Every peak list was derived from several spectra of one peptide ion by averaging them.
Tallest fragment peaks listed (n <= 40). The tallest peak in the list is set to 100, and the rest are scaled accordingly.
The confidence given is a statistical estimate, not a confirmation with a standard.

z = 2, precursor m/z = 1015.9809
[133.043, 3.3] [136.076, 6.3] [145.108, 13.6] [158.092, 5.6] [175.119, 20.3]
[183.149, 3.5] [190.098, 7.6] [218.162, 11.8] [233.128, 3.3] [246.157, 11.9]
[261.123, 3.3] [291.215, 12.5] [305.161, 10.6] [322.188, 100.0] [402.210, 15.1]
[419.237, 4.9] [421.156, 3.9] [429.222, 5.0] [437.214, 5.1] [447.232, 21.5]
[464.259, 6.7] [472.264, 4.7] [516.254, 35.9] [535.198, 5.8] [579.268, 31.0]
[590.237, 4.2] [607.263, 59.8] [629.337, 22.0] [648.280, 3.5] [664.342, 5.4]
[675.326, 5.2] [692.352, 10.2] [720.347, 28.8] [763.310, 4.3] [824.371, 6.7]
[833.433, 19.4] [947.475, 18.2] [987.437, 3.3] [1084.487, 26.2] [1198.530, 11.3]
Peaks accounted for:
ion	m/z
immonium C(cam)	133.043
immonium Y	136.076
tag ion	145.108
y1-NH3	158.092
y1	175.119
a1	218.162
int PY-CO	233.128
b1	246.157
int PY	261.123
y2-NH3	305.161
y2	322.188
a3	419.237
int PYC[+57.0215]	421.156
b3-H2O	429.222
y3	437.214
b3	447.232
int NPYC[+57.0215]	535.198
a4	579.268
b4-NH3	590.237
b4	607.263
int PYC[+57.0215]NI	648.280
y5	664.342
a5	692.352
b5	720.347
int PYC[+57.0215]NID	763.310
y6	824.371
b6	833.433
b7	947.475
y7	987.437
y8	1084.487
y9	1198.530
Possible identities:
#1 [+144.1021]-TSNC[+57.0215]ILNPYC[+57.0215]NIDFR 99%
Modified residues: an iTRAQ 4-plex tag on the N-terminus, carbamidomethylation on C4 and carbamidomethylation on C10
Formula: C84[13C]3H135N24[15N]O27S2
Matched intensity: 81%
Bond coverage: 12 of 14

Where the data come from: Biological source: Plasmodium falciparum. Precursors were fragmented using HCD.